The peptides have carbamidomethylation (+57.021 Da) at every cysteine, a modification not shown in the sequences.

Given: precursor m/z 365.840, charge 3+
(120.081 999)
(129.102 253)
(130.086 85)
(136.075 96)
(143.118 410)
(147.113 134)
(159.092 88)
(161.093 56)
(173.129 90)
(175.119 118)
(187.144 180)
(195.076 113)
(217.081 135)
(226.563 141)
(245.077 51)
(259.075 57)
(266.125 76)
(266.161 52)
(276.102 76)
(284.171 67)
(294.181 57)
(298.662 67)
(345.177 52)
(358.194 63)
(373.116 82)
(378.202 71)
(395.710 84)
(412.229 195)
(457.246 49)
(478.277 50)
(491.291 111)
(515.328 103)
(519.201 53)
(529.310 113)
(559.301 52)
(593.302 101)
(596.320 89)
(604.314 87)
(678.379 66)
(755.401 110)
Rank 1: QM(+15.99)NFFGAHK (confidence 99%)
Mods: oxidation on M2
Chemical formula: C49H70N14O13S
Theoretical neutral mass: 1094.4967 Da
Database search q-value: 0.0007
Protein: ABC transporter substrate-binding protein (CBS1_02645, A0ABX5QQT9)
Position in protein: 559-567
Taxon: Fervidobacterium changbaicum
Explained peaks:
(120.081 999) [F immonium]
(129.102 253) [y1-H2O]
(130.086 85) [y1-NH3]
(136.075 96) [unknown]
(143.118 410) [unknown]
(147.113 134) [y1]
(159.092 88) [unknown]
(161.093 56) [unknown]
(173.129 90) [unknown]
(175.119 118) [unknown]
(187.144 180) [unknown]
(195.076 113) [unknown]
(217.081 135) [unknown]
(226.563 141) [unknown]
(245.077 51) [unknown]
(259.075 57) [b2-NH3]
(266.125 76) [int. GAH]
(266.161 52) [y2-H2O]
(276.102 76) [b2]
(284.171 67) [y2]
(294.181 57) [unknown]
(298.662 67) [unknown]
(345.177 52) [y6-NH3^2]
(358.194 63) [unknown]
(373.116 82) [b3-NH3]
(378.202 71) [unknown]
(395.710 84) [unknown]
(412.229 195) [y4]
(457.246 49) [unknown]
(478.277 50) [unknown]
(491.291 111) [unknown]
(515.328 103) [unknown]
(519.201 53) [b4-H2O]
(529.310 113) [unknown]
(559.301 52) [y5]
(593.302 101) [unknown]
(596.320 89) [unknown]
(604.314 87) [unknown]
(678.379 66) [unknown]
(755.401 110) [unknown]

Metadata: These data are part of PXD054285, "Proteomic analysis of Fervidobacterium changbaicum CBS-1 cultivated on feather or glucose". The biological material was derived from Fervidobacterium changbaicum. Recorded for this sample: strain: CBS-1; genome: CP026721. Digestion of the proteins employed trypsin. Instrument: Orbitrap Exploris 480.